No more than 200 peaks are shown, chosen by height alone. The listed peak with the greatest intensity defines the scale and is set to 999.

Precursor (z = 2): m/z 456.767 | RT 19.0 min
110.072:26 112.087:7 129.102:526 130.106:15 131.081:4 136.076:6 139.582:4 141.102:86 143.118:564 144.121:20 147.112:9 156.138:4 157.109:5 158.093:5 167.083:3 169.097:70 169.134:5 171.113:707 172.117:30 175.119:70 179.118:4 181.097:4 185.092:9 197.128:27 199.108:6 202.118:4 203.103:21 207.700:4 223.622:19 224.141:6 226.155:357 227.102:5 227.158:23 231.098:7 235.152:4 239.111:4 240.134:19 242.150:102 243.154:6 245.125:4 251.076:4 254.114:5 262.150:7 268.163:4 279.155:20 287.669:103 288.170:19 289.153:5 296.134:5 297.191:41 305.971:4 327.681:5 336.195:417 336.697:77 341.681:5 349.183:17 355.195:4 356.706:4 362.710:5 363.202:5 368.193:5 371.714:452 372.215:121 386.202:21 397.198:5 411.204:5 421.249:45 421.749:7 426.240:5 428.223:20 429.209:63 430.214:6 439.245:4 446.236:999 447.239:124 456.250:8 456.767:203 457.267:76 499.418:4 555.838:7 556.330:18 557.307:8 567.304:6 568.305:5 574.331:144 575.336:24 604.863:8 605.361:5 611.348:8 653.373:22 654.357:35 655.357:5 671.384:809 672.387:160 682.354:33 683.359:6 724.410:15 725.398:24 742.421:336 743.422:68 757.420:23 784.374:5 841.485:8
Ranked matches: {"AVAPKPSSR": "99%"}
Modifications: none; Formula: C39H69N13O12; Calculated mass: 911.5189 Da; Cleavages seen: 8 of 8; Protein: NADH dehydrogenase [ubiquinone] iron-sulfur protein 7, mitochondrial (NDUFS7, O75251); Precursor neutral mass: 911.519 Da
Peaks accounted for: y4 (446.236), y6 (671.384), b2 (171.113), a2 (143.118), y7(2+) (371.714), y6(2+) (336.195), PK internal (226.155), y7 (742.421), p(2+) (456.767), y6 iso1 (672.387), y5 (574.331), y4 iso1 (447.239), y7(2+) iso1 (372.215), y5(2+) (287.669), b3 (242.150), AP-CO internal (141.102), y6(2+) iso1 (336.697), p(2+) iso1 (457.267), y1 (175.119), AP internal (169.097), y7 iso1 (743.422), y4-NH3 (429.209), y8(2+) (421.249), APK internal (297.191), y6-NH3 (654.357), b2 iso1 (172.117), y7-NH3 (725.398), y5 iso1 (575.336), PK internal iso1 (227.158), y6-H2O (653.373), y4-H2O (428.223), y5-NH3(2+) (279.155), a2 iso1 (144.121), y4(2+) (223.622), y5(2+) iso1 (288.170), y3 (349.183), y7-H2O (724.410), PS internal (185.092), y5-NH3 (557.307), y8 (841.485), y8(2+) iso1 (421.749), imm R-NH3 (112.087), y2 (262.150), b3-H2O (224.141), b3 iso1 (243.154), y4-NH3 iso1 (430.214), y1-H2O (157.109), y6-NH3(2+) (327.681), y7-NH3(2+) (363.202), y1-NH3 (158.093), y7-H2O(2+) (362.710), y6-NH3 iso1 (655.357), y2-NH3 (245.125), VAP internal (268.163), PS-H2O internal (167.083)

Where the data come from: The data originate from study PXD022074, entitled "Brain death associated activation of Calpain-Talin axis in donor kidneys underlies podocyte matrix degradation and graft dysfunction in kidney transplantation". Organism(s): Homo sapiens. Sample conditions: run type: fraction series; material: kidney cortex biopsy, pooled; fraction: gel slice 21. The proteins underwent trypsin digestion. Instrument = Q Exactive HF.